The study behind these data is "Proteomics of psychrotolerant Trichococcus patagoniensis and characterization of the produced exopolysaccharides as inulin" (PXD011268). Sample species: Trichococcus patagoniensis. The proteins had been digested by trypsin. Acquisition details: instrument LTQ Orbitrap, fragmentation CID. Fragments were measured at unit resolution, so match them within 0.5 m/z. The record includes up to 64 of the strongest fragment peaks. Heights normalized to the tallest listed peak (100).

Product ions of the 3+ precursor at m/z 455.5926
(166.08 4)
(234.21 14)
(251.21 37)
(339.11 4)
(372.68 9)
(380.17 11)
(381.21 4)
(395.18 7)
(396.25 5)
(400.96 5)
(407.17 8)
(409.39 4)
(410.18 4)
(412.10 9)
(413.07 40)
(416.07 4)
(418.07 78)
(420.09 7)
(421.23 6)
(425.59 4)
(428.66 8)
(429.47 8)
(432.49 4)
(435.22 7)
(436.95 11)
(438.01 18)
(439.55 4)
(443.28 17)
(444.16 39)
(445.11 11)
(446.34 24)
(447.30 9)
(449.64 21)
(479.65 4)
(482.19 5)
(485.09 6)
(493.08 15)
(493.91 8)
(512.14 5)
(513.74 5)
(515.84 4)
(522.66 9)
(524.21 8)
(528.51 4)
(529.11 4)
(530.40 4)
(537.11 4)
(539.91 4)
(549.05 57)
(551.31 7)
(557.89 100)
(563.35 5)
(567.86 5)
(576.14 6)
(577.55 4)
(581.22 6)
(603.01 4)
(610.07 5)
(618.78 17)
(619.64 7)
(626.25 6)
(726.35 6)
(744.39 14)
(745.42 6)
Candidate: LHELKPAEGSRK (0.99)
PTMs: none
Elemental formula: C59H101N19O18
Monoisotopic mass: 1363.7572 Da
Cleavages seen: 6 of 11
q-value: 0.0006
From protein: Large ribosomal subunit protein uL15 (rplO, A0A2T5IP64)
Species: Trichococcus patagoniensis
Precursor neutral mass: 1363.756 Da
Interpreted peaks:
(166.08 4) = unknown
(234.21 14) = unknown
(251.21 37) = b2
(339.11 4) = unknown
(372.68 9) = y7++
(380.17 11) = b3
(381.21 4) = unknown
(395.18 7) = unknown
(396.25 5) = unknown
(400.96 5) = unknown
(407.17 8) = unknown
(409.39 4) = unknown
(410.18 4) = unknown
(412.10 9) = unknown
(413.07 40) = unknown
(416.07 4) = unknown
(418.07 78) = y11+++
(420.09 7) = unknown
(421.23 6) = unknown
(425.59 4) = unknown
(428.66 8) = unknown
(429.47 8) = unknown
(432.49 4) = unknown
(435.22 7) = unknown
(436.95 11) = y8++
(438.01 18) = unknown
(439.55 4) = unknown
(443.28 17) = unknown
(444.16 39) = unknown
(445.11 11) = unknown
(446.34 24) = unknown
(447.30 9) = y4
(449.64 21) = precursor-H2O+++
(479.65 4) = unknown
(482.19 5) = unknown
(485.09 6) = unknown
(493.08 15) = unknown
(493.91 8) = unknown
(512.14 5) = unknown
(513.74 5) = unknown
(515.84 4) = unknown
(522.66 9) = unknown
(524.21 8) = unknown
(528.51 4) = unknown
(529.11 4) = unknown
(530.40 4) = unknown
(537.11 4) = unknown
(539.91 4) = unknown
(549.05 57) = y10-H2O++
(551.31 7) = unknown
(557.89 100) = y10++
(563.35 5) = unknown
(567.86 5) = unknown
(576.14 6) = unknown
(577.55 4) = unknown
(581.22 6) = unknown
(603.01 4) = unknown
(610.07 5) = unknown
(618.78 17) = unknown
(619.64 7) = unknown
(626.25 6) = unknown
(726.35 6) = unknown
(744.39 14) = y7
(745.42 6) = y7 isotope